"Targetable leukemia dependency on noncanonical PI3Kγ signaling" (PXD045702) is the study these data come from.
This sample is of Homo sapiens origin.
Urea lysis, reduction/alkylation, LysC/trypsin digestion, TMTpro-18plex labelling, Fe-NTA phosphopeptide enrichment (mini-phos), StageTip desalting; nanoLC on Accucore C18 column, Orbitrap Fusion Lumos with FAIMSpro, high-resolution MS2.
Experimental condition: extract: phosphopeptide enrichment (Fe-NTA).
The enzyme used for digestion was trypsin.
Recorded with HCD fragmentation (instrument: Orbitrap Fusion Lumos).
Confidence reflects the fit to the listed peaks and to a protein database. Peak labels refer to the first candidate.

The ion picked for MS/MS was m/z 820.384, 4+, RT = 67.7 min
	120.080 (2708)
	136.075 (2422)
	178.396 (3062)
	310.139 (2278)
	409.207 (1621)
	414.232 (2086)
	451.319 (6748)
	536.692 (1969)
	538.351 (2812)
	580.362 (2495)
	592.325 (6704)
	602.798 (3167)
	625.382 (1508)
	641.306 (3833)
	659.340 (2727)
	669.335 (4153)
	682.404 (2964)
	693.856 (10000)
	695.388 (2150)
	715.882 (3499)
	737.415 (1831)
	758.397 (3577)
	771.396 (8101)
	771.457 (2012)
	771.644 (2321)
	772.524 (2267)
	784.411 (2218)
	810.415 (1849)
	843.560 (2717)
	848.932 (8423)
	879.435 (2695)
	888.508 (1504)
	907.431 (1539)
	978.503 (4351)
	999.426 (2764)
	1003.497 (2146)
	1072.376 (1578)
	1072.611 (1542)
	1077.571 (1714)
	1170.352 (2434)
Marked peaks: y1 +K(tmtpro) at 451.319, y2 +E at 580.362, y3 +D at 695.388, y4 +D at 810.415, b3 +(tmtpro)-TGE at 592.325, y5-H3PO4 at 879.435, y6-H3PO4 at 978.503, y7-H3PO4 at 1077.571, y10-H3PO4(2+) at 693.856, b5-H3PO4 at 758.397, b9-H3PO4(2+) at 602.798, b10-H3PO4(2+) at 659.340, b11-H3PO4(2+) at 715.882, b12-H3PO4(2+) at 784.411, b13-H3PO4(2+) at 848.932, b16-H3PO4(2+) at 1003.497, int. PPD at 310.139, int. PPDV at 409.207
Shortlist:
1. (tmtpro)-TGEPS(ph)PPHDILHEPPDVVS(ph)DDEK(tmtpro) [almost certain]
Share of listed intensity explained: 54% | Source protein: RalA-binding protein 1 (RALBP1, Q15311) | Protein positions: 44-66 | Organism: Homo sapiens